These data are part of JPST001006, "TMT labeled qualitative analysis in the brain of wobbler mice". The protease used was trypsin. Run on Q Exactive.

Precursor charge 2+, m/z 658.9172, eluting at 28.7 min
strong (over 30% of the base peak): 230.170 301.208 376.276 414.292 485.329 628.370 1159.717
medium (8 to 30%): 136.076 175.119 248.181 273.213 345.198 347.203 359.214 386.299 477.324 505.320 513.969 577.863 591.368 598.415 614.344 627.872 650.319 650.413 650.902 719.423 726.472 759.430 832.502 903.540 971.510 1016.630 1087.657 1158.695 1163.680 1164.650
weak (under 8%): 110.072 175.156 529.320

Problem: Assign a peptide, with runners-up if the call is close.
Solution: (+229.16)-ALALQNTK(+229.16)
Match confidence: 0.99
Alternatives: none

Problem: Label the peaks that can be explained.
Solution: 230.17 (whole tag) | 273.21 (a1) | 301.21 (b1) | 376.28 (y1) | 386.30 (a2) | 414.29 (b2) | 477.32 (y2) | 485.33 (b3) | 591.37 (y3) | 598.42 (b4) | 719.42 (y4) | 726.47 (b5) | 832.50 (y5) | 903.54 (y6) | 1016.63 (y7)